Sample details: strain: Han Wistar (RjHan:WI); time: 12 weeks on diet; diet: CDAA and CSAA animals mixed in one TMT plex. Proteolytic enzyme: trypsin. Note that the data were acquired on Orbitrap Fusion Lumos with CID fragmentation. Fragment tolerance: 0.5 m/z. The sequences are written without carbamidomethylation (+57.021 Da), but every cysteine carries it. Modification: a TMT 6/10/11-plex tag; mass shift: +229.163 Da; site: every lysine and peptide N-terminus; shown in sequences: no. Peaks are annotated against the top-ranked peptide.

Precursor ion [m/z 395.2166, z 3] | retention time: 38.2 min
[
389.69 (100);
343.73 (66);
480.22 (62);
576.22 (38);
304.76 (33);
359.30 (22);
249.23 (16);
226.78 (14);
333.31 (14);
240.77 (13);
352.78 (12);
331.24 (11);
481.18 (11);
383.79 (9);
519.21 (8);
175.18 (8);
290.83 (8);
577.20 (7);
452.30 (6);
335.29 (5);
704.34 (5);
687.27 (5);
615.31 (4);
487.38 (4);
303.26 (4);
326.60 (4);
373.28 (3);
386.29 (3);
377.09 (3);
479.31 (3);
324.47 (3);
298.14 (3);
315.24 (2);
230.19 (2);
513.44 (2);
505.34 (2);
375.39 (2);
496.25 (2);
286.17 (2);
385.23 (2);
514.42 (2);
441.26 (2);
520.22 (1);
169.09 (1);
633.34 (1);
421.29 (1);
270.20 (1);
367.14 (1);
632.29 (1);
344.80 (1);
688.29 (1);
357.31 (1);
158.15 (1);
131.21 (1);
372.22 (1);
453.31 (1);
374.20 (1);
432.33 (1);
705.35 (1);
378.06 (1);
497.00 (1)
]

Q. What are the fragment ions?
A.
* 175.18 = y1
* 331.24 = y2
* 704.34 = y5
* 352.78 = y5 2+
* 480.22 = b2
* 240.77 = b2 2+
* 298.14 = b3 2+
* 505.34 = b6 2+
* 343.73 = y5-H2O 2+
* 315.24 = a1
* 452.30 = a2
* 481.18 = b2 iso1
* 705.35 = y5 iso1

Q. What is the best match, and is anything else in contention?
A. LHDEERR (95%)

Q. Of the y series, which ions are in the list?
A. y1, y2 and y5.

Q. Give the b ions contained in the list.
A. b2, b3 and b6.

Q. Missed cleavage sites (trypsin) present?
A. Cleavage did not occur after R6; the total is 1.

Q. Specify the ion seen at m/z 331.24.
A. That's y2 at m/z 331.24, in other words the last 2 residues (RR), charge 1+.